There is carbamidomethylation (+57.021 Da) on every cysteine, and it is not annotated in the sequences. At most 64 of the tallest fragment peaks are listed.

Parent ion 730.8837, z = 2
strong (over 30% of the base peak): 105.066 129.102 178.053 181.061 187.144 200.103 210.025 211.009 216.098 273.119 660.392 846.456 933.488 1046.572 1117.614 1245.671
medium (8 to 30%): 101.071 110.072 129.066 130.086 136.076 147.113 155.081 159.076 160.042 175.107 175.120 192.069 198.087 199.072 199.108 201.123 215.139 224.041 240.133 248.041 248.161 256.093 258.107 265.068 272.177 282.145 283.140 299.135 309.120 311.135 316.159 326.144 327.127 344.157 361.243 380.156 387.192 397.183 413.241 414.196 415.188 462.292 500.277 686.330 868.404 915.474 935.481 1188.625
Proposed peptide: SQGAALSGEPTTLTK
Reliability: 0.99
Not ruled out: none
Modifications: none; Calculated mass: 1459.7518 Da; Precursor mass error: +0.7 ppm; Matched intensity: 59%; Source protein: Protein O-GlcNAcase (OGA, O60502); Protein positions: 439-453; Precursor neutral mass: 1459.753 Da; Stretches of unproven order: S1-Q2, G8-E9, P10-T11
Peaks accounted for:
147.113  y1+
248.161  y2+
361.243  y3+
462.292  y4+
660.392  y6+
846.456  y8+
933.488  y9+
1046.572  y10+
1117.614  y11+
1245.671  y13+
216.098  b2+
273.119  b3+
344.157  b4+
129.102  y1-H2O+
130.086  y1-NH3+
915.474  y9-H2O+
198.087  b2-H2O+
199.072  b2-NH3+
256.093  b3-NH3+
326.144  b4-H2O+
327.127  b4-NH3+
397.183  b5-H2O+
316.159  a4+
129.066  internal GA
187.144  internal TL-CO
199.108  internal PT
200.103  internal GAA
201.123  internal LS
215.139  internal TL
413.241  internal PTTL
101.071  imm Q

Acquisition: In terms of species, the sample is from Homo sapiens. Sample details: run type: fraction series; material: post-mortem brain tissue; clinical group: dementia; fraction: ERLIC fraction 06. Fragmented by HCD.